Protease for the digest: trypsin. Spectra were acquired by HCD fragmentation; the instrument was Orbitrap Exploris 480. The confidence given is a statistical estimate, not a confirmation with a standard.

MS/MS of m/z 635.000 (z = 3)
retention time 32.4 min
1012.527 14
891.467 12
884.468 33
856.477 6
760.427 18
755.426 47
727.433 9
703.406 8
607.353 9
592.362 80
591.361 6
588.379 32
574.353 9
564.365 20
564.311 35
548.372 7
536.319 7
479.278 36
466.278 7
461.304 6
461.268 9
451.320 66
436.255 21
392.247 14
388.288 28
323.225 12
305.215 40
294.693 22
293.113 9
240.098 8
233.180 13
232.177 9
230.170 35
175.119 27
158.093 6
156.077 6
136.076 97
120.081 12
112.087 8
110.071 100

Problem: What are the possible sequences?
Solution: [TMTpro]-SSLYEQMGDHK[TMTpro]
Confidence: almost certain
Other contenders: nothing close

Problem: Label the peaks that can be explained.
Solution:
110.071,H immonium
136.076,Y immonium
592.362,b3+
451.320,y1+
755.426,b4+
305.215,whole tag
479.278,b2+
884.468,b5+
588.379,y2+
294.693,y2++
564.365,a3+
760.427,y4+
392.247,b1+
1012.527,b6+
891.467,y5+
727.433,a4+
461.268,b2-H2O+
293.113,int YE
574.353,b3-H2O+
703.406,y3+
856.477,a5+

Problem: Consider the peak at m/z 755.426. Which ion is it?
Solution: You are looking at b4+ at m/z 755.426, which corresponds to the first 4 residues (SSLY), charge 1+.